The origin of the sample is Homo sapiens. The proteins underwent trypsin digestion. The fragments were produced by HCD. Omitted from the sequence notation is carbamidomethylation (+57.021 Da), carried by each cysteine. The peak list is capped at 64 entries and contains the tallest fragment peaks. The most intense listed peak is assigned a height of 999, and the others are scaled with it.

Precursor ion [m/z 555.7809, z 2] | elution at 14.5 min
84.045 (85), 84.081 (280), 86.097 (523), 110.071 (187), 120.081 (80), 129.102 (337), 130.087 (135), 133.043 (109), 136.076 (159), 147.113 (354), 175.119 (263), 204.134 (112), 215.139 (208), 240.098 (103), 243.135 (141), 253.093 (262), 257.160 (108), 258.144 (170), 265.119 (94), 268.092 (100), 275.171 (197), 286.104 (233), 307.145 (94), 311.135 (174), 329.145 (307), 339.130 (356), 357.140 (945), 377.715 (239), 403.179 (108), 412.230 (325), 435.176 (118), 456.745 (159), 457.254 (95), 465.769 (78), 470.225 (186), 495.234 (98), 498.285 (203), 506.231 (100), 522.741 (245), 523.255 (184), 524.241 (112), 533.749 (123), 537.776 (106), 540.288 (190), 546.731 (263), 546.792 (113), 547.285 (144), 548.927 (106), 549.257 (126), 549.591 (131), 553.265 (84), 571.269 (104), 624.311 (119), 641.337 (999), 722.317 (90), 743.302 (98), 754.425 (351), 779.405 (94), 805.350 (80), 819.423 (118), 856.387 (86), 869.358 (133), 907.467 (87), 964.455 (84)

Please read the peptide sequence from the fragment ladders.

Given a precursor m/z of 555.7809 and a charge of 2+, the neutral mass equals 1109.547 Da.

y series, C-terminal end first, starting from the mass of water plus a proton (19.018):
y1 147.113: +128.095 = K
y2 275.171: +128.058 = Q
y3 412.230: +137.059 = H
y4 540.288: +128.058 = Q
y5 641.337: +101.049 = T
y6 754.425: +113.088 = L/I
Spacing between the final y ion and MH+: 356.13 = a gap that this step does not resolve

b ions: N-terminus first, starting mass one proton (1.007):
b ion 286.104: +285.097 = a gap that this step does not resolve
b ion 357.140: +71.036 = A
b ion 470.225: +113.085 = L/I
b ion 571.269: +101.044 = T
b ion 964.455: +393.186 = a gap that this step does not resolve
Beyond the last b ion, up to the whole peptide (MH+, less water): 128.09 = K

Together the steps give (285.097 Da)ALTQHQK, with each open stretch written as its mass. Leu and Ile weigh the same, so both are written L.

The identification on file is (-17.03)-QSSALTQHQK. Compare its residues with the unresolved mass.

285.097 Da is (-17.03)-QSS, whose residues add up to 285.096.
Its calculated mass is 1109.547 Da, and the precursor gives 1109.547.

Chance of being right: 0.99
Peaks accounted for: a1 (84.045), K-NH3 immonium (84.081), L/I immonium (86.097), H immonium (110.071), y1-H2O (129.102), y1-NH3 (130.087), y1 (147.113), internal LT (215.139), y2-H2O (257.160), y2-NH3 (258.144), b3-H2O (268.092), y2 (275.171), b3 (286.104), a4 (329.145), b4-H2O (339.130), b4 (357.140), y6^2+ (377.715), y3 (412.230), y8^2+ (456.745), b5 (470.225), internal TQHQ (495.234), y4 (540.288), b6-H2O (553.265), b6 (571.269), y5-NH3 (624.311), y5 (641.337), y6 (754.425), b9 (964.455)